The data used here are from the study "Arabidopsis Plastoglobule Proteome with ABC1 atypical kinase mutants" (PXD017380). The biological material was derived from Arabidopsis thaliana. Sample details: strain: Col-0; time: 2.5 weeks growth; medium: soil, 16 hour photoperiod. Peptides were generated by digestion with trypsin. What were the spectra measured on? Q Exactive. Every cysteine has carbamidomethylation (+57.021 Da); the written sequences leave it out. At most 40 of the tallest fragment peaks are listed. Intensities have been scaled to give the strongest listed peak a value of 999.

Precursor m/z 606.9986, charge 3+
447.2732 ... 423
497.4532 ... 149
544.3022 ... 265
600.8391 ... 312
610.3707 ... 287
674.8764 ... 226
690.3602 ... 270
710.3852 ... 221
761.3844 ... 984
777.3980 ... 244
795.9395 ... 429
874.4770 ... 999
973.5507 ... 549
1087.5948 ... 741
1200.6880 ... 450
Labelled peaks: y7 761.3844 | y8 +L 874.4770 | y9 +V 973.5507 | y10 +N 1087.5948 | y10^2+ 544.3022 | y11 +L 1200.6880 | y11^2+ 600.8391 | y15^2+ 795.9395
Possible peptides: {"DLATAFLNVLGNEKASR": 0.90}
Formula: C79H131N23O26
Calculated monoisotopic mass: 1817.9636 Da
Mass error: +5.7 ppm
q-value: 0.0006
Measured neutral mass: 1817.974 Da